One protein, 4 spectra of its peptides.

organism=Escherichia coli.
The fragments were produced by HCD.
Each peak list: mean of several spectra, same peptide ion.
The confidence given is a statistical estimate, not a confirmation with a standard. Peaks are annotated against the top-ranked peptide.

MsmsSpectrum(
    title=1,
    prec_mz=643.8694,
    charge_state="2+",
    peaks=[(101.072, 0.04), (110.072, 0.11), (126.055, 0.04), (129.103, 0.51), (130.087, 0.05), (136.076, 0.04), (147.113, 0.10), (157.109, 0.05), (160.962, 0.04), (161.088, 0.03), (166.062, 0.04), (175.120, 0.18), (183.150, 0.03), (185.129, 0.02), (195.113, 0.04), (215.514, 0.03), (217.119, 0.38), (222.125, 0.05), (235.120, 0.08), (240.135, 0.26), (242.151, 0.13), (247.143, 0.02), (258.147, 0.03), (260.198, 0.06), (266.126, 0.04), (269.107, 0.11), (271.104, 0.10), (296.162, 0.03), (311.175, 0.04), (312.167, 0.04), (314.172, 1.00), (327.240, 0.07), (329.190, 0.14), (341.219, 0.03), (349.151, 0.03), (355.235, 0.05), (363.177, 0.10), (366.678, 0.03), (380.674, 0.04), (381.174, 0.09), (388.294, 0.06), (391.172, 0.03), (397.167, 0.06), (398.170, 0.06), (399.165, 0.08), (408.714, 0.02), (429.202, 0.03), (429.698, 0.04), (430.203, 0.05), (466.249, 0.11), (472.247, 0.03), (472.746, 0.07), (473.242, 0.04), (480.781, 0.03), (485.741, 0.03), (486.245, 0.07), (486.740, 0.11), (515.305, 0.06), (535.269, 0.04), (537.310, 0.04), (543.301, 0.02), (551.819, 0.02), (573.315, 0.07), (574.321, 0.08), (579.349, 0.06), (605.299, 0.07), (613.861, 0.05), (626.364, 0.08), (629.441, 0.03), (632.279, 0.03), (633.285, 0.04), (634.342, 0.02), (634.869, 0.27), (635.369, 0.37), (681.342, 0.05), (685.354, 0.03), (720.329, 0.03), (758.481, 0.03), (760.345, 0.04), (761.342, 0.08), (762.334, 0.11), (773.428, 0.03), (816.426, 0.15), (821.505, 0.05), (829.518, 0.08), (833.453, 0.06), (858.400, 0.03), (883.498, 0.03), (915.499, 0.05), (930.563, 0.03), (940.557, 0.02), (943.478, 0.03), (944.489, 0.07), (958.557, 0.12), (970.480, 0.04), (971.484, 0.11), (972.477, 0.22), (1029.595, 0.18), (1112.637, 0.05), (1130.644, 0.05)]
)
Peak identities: y(1)+ = 147.113 | y(2)+ = 260.198 | y(3)+ = 388.294 | y(5)+ = 629.441 | y(6)+ = 758.481 | y(7)+ = 829.518 | y(8)+ = 958.557 | y(9)+ = 1029.595 | y(9)++ = 515.305 | y(10)++ = 579.349 | b(2)+ = 258.147 | b(3)+ = 329.190 | y(1)-H2O+ = 129.103 | y(1)-NH3+ = 130.087 | y(8)-H2O+ = 940.557 | b(2)-H2O+ = 240.135 | b(3)-H2O+ = 311.175 | precursor-H2O++ = 634.869 | precursor-NH3++ = 635.369 | int. AEL-H2O = 296.162 | int. AEL = 314.172 | immonium Q = 101.072
Possible identities:
1. EKAEAELQKLK | near certain

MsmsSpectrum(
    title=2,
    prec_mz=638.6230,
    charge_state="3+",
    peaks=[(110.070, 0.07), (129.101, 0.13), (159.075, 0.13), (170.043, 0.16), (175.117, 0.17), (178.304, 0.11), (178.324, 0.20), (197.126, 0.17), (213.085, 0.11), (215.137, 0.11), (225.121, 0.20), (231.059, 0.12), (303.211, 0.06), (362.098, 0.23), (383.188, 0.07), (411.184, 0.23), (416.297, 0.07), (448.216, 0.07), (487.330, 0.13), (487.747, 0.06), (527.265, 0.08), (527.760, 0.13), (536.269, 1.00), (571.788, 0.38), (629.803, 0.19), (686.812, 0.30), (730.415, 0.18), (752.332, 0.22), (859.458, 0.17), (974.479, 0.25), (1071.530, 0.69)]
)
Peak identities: y(1)+ = 175.117 | y(2)+ = 303.211 | y(3)+ = 416.297 | y(4)+ = 487.330 | y(6)+ = 730.415 | y(7)+ = 859.458 | y(8)+ = 974.479 | y(8)++ = 487.747 | y(9)+ = 1071.530 | y(9)++ = 536.269 | y(10)++ = 571.788 | y(12)++ = 686.812 | y(13)++ = 752.332 | b(2)+ = 225.121 | b(4)+ = 411.184 | y(9)-H2O++ = 527.265 | y(9)-NH3++ = 527.760 | a(2)+ = 197.126 | a(4)+ = 383.188 | int. PD = 213.085 | int. DD = 231.059 | int. MDD = 362.098
Possible identities:
1. E[Glu->pyro-Glu]LGEMDDAPDENEALKR | near certain

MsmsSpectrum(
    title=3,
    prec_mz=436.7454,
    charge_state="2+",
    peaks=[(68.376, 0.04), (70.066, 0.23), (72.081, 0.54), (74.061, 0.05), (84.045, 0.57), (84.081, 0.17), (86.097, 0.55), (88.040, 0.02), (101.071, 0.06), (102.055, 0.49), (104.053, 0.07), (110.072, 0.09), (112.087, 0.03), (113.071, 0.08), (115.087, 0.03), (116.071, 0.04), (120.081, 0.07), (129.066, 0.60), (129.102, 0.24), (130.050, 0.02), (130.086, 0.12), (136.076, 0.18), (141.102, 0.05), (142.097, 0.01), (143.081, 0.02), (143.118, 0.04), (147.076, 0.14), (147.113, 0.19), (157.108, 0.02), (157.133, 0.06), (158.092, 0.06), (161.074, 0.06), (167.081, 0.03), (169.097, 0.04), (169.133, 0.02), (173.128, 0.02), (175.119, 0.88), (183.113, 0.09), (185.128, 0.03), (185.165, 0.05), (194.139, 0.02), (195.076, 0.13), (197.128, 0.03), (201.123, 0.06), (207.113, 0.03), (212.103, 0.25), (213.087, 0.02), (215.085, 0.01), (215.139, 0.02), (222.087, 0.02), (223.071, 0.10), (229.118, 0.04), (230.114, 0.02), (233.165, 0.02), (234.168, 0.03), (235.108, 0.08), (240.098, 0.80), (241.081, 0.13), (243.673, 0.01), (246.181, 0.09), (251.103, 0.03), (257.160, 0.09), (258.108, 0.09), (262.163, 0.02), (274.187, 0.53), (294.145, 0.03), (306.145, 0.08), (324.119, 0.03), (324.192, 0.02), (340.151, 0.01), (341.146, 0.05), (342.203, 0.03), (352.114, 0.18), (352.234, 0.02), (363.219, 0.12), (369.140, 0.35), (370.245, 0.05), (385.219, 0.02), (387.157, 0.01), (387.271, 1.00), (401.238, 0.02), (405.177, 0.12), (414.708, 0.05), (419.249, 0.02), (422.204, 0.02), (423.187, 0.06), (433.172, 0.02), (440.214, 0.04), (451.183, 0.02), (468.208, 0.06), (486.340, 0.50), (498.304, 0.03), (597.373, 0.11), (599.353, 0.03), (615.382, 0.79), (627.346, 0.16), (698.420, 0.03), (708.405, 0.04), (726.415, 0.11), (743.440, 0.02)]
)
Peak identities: y(1)+ = 175.119 | y(2)+ = 274.187 | y(3)+ = 387.271 | y(4)+ = 486.340 | y(4)++ = 243.673 | y(5)+ = 615.382 | y(6)+ = 743.440 | b(2)+ = 258.108 | y(1)-H2O+ = 157.108 | y(1)-NH3+ = 158.092 | y(2)-NH3+ = 257.160 | y(3)-NH3+ = 370.245 | y(5)-H2O+ = 597.373 | y(6)-NH3+ = 726.415 | y(6)-H2O++ = 363.219 | b(2)-H2O+ = 240.098 | b(2)-NH3+ = 241.081 | b(3)-H2O+ = 369.140 | b(4)-H2O+ = 468.208 | a(1)+ = 102.055 | a(2)+ = 230.114 | int. EV-CO = 201.123 | int. EV = 229.118 | int. EVL-H2O = 324.192 | int. EVL = 342.203 | immonium V = 72.081 | immonium E-H2O = 84.045 | immonium L/I = 86.097 | immonium Q = 101.071 | immonium R-NH3 = 112.087
Possible identities:
1. EQEVLVR | near certain

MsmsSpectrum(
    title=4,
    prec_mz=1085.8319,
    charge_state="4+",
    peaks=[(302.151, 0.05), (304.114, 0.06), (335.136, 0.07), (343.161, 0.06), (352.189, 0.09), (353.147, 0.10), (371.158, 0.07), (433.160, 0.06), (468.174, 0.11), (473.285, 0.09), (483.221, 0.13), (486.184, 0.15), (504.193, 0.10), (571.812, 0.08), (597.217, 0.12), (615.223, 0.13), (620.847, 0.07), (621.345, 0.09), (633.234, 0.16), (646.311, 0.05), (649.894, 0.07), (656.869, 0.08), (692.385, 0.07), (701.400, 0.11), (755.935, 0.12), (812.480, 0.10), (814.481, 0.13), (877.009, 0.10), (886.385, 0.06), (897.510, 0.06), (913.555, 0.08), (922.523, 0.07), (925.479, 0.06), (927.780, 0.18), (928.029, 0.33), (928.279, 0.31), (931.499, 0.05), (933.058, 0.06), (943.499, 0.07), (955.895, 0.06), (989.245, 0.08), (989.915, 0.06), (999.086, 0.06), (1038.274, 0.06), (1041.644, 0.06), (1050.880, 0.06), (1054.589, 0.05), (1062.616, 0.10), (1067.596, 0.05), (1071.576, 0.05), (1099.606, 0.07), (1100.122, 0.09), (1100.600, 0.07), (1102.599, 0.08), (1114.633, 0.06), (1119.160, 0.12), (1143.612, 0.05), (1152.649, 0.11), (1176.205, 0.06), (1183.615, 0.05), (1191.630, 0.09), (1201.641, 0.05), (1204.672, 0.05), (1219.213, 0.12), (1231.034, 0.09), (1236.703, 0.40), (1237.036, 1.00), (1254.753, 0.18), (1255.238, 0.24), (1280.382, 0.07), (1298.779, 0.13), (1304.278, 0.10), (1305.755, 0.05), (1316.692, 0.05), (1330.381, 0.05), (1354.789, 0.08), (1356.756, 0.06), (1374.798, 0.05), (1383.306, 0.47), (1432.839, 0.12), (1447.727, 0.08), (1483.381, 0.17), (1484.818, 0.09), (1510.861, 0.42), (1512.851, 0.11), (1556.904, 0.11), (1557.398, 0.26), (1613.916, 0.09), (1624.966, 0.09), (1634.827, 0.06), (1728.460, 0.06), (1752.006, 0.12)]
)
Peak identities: y(4)+ = 473.285 | y(6)+ = 701.400 | y(7)+ = 814.481 | y(8)+ = 913.555 | y(9)+ = 1041.644 | y(12)+ = 1298.779 | y(12)++ = 649.894 | y(14)+ = 1510.861 | y(14)++ = 755.935 | y(15)++ = 812.480 | y(16)+ = 1752.006 | y(17)++ = 933.058 | y(19)++ = 1062.616 | y(20)++ = 1119.160 | y(22)++ = 1219.213 | y(23)++ = 1254.753 | y(24)++ = 1304.278 | y(25)++ = 1354.789 | y(26)++ = 1383.306 | y(26)+++ = 922.523 | y(27)++ = 1432.839 | y(28)++ = 1483.381 | y(28)+++ = 989.245 | y(29)++ = 1556.904 | y(29)+++ = 1038.274 | y(35)+++ = 1236.703 | b(5)+ = 504.193 | b(6)+ = 633.234 | b(9)+ = 886.385 | y(26)-NH3++ = 1374.798 | b(4)-H2O+ = 371.158 | b(5)-H2O+ = 486.184 | b(6)-H2O+ = 615.223 | int. STD = 304.114 | int. NDL = 343.161 | int. STDE = 433.160 | int. PGVND = 483.221 | y(35)+++ 13C = 1237.036 | y(23)++ 13C = 1255.238 | y(29)++ 13C = 1557.398
Possible identities:
1. EASTDEPGVNDLFTVGTVASILQMLKLPDGTVKVLVEGLQR | near certain

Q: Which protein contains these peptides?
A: Lon protease (lon, P0A9M0).

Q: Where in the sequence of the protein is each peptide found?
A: EASTDEPGVNDLFTVGTVASILQMLKLPDGTVKVLVEGLQR (57-97), EQEVLVR (126-132), ELGEMDDAPDENEALKR (240-256), EKAEAELQKLK (269-279).

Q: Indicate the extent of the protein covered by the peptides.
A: Covered residues: 76/784 (10%).